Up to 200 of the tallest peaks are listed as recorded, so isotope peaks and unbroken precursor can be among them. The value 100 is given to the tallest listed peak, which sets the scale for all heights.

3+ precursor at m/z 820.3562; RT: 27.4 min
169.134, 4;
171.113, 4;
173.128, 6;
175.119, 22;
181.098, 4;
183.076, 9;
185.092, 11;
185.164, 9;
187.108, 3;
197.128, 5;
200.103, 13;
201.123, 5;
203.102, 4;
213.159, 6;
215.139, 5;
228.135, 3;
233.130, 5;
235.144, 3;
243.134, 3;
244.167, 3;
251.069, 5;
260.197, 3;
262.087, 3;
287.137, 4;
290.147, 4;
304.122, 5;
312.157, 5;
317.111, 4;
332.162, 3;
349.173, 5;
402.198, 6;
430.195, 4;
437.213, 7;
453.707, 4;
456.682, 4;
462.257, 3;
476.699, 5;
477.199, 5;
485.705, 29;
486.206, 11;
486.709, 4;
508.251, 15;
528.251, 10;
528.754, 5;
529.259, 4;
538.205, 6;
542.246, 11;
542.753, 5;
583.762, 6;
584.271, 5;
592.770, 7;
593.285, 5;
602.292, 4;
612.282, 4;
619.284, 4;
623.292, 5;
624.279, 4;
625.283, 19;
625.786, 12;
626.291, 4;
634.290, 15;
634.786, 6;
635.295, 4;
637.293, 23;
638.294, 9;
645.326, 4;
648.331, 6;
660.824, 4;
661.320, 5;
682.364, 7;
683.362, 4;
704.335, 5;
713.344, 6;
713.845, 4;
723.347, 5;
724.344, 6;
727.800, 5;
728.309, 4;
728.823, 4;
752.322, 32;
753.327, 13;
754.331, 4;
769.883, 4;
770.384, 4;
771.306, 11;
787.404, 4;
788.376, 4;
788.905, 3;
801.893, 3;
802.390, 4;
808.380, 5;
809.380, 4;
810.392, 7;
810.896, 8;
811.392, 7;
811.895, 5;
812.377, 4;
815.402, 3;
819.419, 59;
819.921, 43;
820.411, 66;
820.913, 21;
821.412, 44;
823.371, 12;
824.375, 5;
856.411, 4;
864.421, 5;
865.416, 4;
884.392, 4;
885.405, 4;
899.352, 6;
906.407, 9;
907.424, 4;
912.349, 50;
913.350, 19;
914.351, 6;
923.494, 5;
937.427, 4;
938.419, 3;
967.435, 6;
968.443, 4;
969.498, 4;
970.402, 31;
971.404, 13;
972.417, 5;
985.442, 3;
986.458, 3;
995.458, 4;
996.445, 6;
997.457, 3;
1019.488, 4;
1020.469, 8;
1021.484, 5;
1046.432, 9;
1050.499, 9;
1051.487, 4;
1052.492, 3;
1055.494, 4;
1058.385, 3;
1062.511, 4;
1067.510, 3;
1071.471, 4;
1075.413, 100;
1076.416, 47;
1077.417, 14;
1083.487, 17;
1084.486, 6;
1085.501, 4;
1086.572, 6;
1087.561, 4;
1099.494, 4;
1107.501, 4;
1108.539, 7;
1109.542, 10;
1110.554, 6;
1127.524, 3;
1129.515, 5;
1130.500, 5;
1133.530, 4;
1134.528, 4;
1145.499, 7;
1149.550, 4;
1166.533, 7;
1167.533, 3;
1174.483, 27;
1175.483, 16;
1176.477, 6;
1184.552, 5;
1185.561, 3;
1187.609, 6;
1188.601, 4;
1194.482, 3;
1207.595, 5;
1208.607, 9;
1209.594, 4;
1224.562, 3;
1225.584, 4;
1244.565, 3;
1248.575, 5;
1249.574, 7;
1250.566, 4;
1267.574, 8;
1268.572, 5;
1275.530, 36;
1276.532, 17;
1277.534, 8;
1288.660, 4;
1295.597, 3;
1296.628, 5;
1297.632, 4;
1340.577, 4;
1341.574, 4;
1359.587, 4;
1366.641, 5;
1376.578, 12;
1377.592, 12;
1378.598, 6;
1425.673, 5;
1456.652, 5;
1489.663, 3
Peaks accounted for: y1 (175.119) | y2 (290.147) | y3 (437.213) | y4 (508.251) | y5 (637.293) | y7 (912.349) | y7++ (456.682) | y8 (1075.413) | y8++ (538.205) | y9 (1174.483) | y10 (1275.530) | y11 (1376.578) | y12 (1489.663) | b2 (200.103) | b3 (287.137) | b6 (623.292) | b8 (823.371) | b9 (970.402) | b9++ (485.705) | b10 (1083.487) | b10++ (542.246) | b11++ (592.770) | y5-H2O (619.284) | y8-NH3 (1058.385) | b2-NH3 (183.076) | b9-CH4SO (906.407) | b9-H2O++ (476.699) | b10-CH4SO (1019.488) | b11-H2O (1166.533) | b11-H2O++ (583.762) | b12-H2O (1267.574) | b12-H2O++ (634.290) | b13-H2O (1366.641) | a10 (1055.494) | int(TV-CO) (173.128) | int(TT-H2O) (185.092) | int(IT-H2O) (197.128) | int(TV) (201.123) | int(TT) (203.102) | int(IT) (215.139) | int(AM(+15.99)I) (332.162) | b9-H2O++ M+1 (477.199) | b9++ M+1 (486.206) | b9++ M+2 (486.709) | b10++ M+1 (542.753) | b12-H2O++ M+1 (634.786) | y5 M+1 (638.294) | b8 M+1 (824.375) | y7 M+1 (913.350) | y7 M+2 (914.351) | b9 M+1 (971.404) | y8 M+1 (1076.416) | y8 M+2 (1077.417) | b10 M+1 (1084.486) | b11-H2O M+1 (1167.533) | y9 M+1 (1175.483) | y9 M+2 (1176.477) | b12-H2O M+1 (1268.572) | y10 M+1 (1276.532) | y10 M+2 (1277.534) | y11 M+1 (1377.592) | y11 M+2 (1378.598)
Candidate: AQSAQHEAM(+15.99)ITTVYC(+57.02)DEAFDR, probability 0.99
Modifications: oxidation on M9 and carbamidomethylation on C15 | Calculated mass: 2458.0529 Da | Mass error: -2.5 ppm | Intensity explained: 46% | Bonds covered: 15 of 20 | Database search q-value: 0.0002 | Neutral mass: 2458.047 Da | Order not fixed by the main ion series: A1-Q2, A4-H6, E7-A8, C15-D16

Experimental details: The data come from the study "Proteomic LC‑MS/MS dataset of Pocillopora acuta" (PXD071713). Source organism: Pocillopora acuta. Sample details: material: whole larvae (pool of 10); time: stage 4 settler. Proteins were cut into peptides with trypsin. Fragmentation: HCD; instrument: Q Exactive HF.